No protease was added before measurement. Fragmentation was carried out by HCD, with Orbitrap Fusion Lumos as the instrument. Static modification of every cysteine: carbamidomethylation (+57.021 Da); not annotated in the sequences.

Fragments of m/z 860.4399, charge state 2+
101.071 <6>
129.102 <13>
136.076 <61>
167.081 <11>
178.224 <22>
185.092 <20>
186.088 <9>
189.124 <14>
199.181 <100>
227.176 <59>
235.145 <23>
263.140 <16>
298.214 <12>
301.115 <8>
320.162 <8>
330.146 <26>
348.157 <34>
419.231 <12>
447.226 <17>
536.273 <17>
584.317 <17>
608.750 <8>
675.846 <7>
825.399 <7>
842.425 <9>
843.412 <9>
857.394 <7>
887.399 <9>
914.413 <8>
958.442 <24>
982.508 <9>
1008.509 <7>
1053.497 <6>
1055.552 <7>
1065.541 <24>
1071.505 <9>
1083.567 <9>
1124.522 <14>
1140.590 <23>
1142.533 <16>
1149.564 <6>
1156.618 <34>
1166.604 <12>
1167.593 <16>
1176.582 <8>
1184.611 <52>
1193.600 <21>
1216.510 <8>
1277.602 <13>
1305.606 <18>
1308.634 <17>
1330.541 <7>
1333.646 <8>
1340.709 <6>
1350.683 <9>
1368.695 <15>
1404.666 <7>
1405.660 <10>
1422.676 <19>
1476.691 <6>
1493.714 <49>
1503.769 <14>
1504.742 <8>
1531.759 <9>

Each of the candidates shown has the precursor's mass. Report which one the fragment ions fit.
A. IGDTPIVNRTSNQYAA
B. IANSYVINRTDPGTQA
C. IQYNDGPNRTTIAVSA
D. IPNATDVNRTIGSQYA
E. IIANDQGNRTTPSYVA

IIANDQGNRTTPSYVA, candidate E. Matched b and y fragment ions: 0 for A, 0 for B, 0 for C, 1 for D and 15 for E.

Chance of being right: 0.99
Assigned peaks: imm. Q = 101.07; imm. Y = 136.08; int PS-H2O = 167.08; int PS = 185.09; int AN = 186.09; y2 = 189.12; a2 = 199.18; b2 = 227.18; int YV-CO = 235.15; int YV = 263.14; b3 = 298.21; int AND = 301.12; int PSY-H2O = 330.15; int PSY = 348.16; int PSYV = 447.23; y5 = 536.27; b13-H2O²⁺ = 675.85; b9 = 982.51; y9 = 1008.51; y10 = 1065.54; b10 = 1083.57; a11 = 1156.62; b11-H2O = 1166.60; b11-NH3 = 1167.59; y11-NH3 = 1176.58; b11 = 1184.61; y11 = 1193.60; y12 = 1308.63; b13-H2O = 1350.68; b13 = 1368.70; y13-H2O = 1404.67; y13-NH3 = 1405.66; y13 = 1422.68; y14-NH3 = 1476.69; y14 = 1493.71; a14 = 1503.77; b14 = 1531.76